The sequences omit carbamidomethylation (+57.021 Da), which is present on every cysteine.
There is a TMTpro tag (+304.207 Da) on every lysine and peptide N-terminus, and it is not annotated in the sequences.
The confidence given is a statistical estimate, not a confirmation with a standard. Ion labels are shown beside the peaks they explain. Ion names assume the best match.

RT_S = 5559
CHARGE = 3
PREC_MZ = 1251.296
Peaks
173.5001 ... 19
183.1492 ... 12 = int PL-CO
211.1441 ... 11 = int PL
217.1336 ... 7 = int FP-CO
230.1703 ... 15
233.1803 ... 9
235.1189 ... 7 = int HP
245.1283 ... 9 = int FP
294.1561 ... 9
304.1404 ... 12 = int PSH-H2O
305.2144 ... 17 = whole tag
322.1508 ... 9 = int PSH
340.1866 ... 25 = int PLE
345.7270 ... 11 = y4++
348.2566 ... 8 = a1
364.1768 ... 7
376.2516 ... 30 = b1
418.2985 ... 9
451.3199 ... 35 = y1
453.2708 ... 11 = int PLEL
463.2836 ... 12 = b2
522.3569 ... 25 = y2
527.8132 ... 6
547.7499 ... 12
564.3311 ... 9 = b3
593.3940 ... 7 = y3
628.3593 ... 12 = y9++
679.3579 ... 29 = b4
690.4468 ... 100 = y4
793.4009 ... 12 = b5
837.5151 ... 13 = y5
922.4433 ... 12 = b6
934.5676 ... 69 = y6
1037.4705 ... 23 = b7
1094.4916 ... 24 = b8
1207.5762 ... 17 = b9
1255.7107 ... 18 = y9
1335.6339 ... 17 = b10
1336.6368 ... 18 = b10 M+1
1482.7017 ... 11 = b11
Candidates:
1. ASTDNEDGLQFPLELCSDSLPSHPFPAAK 99%
Modifications: only the fixed ones
Molecular formula: C153[13C]14H257N37[15N]4O54S
Monoisotopic mass: 3750.8696 Da
Bond coverage: 18 of 28
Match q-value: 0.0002

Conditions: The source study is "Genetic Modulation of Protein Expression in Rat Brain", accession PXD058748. The sample originates from Rattus norvegicus. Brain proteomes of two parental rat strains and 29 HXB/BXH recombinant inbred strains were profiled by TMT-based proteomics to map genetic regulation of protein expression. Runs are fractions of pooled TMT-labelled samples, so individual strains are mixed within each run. Experimental condition: material: whole brain. Digestion was done with trypsin. Spectra were recorded on Orbitrap Fusion using HCD fragmentation.